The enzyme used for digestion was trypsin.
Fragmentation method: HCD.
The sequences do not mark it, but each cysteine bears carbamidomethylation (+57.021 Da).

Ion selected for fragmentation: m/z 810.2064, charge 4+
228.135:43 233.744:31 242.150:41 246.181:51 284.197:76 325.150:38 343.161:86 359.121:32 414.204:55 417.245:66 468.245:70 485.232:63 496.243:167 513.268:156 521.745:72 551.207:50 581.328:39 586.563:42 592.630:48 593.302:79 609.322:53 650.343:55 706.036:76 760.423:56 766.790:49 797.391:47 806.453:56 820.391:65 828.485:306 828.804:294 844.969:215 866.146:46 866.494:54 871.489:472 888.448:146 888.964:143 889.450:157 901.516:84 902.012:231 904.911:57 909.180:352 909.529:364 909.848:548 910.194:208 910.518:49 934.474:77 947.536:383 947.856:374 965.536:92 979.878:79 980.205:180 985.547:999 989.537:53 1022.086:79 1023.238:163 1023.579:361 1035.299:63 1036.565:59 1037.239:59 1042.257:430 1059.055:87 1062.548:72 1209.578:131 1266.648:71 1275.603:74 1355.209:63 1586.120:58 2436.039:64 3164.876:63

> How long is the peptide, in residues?
29 residues.

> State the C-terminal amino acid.
K = lysine.

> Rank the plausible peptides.
LGINDIEGQRVLQIAVILRNLSFEEGNVK (0.99)

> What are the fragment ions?
m/z 246.181: y2
m/z 417.245: y4
m/z 844.969: y15²⁺
m/z 901.516: y16²⁺
m/z 965.536: y17²⁺
m/z 1022.086: y18²⁺
m/z 766.790: y20³⁺
m/z 828.485: y22³⁺
m/z 871.489: y23³⁺
m/z 909.180: y24³⁺
m/z 947.536: y25³⁺
m/z 985.547: y26³⁺
m/z 1023.238: y27³⁺
m/z 1042.257: y28³⁺
m/z 284.197: b3
m/z 513.268: b5
m/z 496.243: b5-NH3
m/z 609.322: b6-NH3
m/z 228.135: IN internal
m/z 242.150: LQ internal
m/z 343.161: IND internal
m/z 1023.579: y27³⁺ M+1